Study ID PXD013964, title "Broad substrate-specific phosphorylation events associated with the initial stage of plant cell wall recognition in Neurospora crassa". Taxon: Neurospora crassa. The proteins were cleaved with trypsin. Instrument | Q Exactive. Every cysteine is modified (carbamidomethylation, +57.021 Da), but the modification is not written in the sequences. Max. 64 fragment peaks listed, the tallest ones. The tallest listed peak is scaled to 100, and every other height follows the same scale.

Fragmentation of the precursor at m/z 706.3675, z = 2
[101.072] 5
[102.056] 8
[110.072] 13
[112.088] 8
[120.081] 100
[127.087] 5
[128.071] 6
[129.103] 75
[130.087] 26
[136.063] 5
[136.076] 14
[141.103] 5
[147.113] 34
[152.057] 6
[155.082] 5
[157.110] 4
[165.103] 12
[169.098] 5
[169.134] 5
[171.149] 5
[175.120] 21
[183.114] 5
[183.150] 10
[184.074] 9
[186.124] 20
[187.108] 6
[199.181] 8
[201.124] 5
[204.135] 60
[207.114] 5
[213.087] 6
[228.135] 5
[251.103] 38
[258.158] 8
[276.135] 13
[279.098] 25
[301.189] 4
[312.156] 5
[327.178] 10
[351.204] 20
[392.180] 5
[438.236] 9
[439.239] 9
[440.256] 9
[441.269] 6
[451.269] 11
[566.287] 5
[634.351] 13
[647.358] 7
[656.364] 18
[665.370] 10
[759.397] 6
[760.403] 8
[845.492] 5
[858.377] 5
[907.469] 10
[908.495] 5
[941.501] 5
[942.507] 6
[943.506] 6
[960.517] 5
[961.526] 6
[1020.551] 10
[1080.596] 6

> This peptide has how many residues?
A total of 11 residues.

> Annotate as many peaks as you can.
112.088 is imm. R-17 | 136.076 is imm. Y | 157.110 is y(1)-18 | 175.120 is y(1) | 251.103 is a(2) | 279.098 is b(2) | 392.180 is b(3) | 451.269 is y(3) | 566.287 is y(4) | 907.469 is y(7) | 1020.551 is y(8)

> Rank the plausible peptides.
DYILNNIDYLR (confidence 99%)

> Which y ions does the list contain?
y1, y3, y4, y7 and y8.

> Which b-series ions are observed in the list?
b2 and b3.

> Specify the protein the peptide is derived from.
Fructose-bisphosphate aldolase (fba, P53444), residues 305 to 315.

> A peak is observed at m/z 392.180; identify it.
The peak at m/z 392.180 is assigned to b(3), which represents the first 3 residues (DYI), charge 1+.